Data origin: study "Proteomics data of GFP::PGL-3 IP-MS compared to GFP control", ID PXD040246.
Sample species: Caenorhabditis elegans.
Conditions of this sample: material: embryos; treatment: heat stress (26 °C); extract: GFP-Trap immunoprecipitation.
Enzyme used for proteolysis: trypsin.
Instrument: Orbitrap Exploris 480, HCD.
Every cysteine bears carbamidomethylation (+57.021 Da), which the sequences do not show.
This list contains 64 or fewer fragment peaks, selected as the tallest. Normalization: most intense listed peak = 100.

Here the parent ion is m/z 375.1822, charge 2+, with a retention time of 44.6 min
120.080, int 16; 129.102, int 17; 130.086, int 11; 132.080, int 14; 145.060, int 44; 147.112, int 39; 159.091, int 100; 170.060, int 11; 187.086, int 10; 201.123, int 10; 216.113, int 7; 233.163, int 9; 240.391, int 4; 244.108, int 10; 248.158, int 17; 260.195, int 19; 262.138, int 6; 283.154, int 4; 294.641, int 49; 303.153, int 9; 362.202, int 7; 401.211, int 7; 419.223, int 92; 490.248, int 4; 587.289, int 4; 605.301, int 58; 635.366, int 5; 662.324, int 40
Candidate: SGWGNTK
Confidence: firm
Mods: none
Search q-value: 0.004
Assignments: 159.09 immonium W; 419.22 y4; 605.30 y5; 294.64 y5-NH3(2+); 145.06 b2; 662.32 y6; 147.11 y1; 129.10 y1-H2O; 248.16 y2; 130.09 y1-NH3; 244.11 GW internal; 303.15 y5(2+); 362.20 y3; 401.21 y4-H2O; 216.11 GW-CO internal; 587.29 y5-H2O